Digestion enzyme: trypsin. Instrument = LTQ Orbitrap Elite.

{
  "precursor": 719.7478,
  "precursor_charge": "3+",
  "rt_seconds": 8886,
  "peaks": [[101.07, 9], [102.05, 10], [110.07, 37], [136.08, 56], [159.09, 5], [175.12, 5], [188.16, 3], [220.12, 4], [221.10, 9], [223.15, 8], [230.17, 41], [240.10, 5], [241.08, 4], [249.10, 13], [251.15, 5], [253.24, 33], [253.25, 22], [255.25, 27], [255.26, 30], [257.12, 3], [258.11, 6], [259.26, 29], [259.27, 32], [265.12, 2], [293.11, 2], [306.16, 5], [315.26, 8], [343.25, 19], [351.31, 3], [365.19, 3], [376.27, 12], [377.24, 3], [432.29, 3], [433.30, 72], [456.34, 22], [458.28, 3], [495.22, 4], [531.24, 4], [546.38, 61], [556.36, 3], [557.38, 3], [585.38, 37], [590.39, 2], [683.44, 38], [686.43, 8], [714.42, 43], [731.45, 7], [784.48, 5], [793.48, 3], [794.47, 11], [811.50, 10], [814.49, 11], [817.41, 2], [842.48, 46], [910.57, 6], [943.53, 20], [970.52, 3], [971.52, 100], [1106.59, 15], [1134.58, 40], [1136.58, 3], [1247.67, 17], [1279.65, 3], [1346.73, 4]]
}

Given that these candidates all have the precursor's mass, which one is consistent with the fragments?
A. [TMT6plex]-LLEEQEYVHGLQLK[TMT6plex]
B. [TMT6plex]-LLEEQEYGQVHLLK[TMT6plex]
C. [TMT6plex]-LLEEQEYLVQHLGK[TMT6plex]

Select C ([TMT6plex]-LLEEQEYLVQHLGK[TMT6plex]). How many b and y ions match? 8 for A, 8 for B and 15 for C.

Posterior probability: 0.99
Peak identities:
  376.27 y(1)
  433.30 y(2)
  546.38 y(3)
  683.44 y(4)
  811.50 y(5)
  910.57 y(6)
  343.25 b(1)
  456.34 b(2)
  585.38 b(3)
  714.42 b(4)
  842.48 b(5)
  971.52 b(6)
  1134.58 b(7)
  1247.67 b(8)
  1346.73 b(9)
  794.47 y(5)-NH3
  315.26 a(1)
  557.38 a(3)
  686.43 a(4)
  814.49 a(5)
  943.53 a(6)
  1106.59 a(7)
  223.15 HL-CO internal
  240.10 EQ-H2O internal
  251.15 HL internal
  258.11 EQ internal
  265.12 EY-CO internal
  293.11 EY internal
  365.19 VQH internal
  101.07 immonium Q
  102.05 immonium E
  110.07 immonium H
  136.08 immonium Y
  230.17 whole tag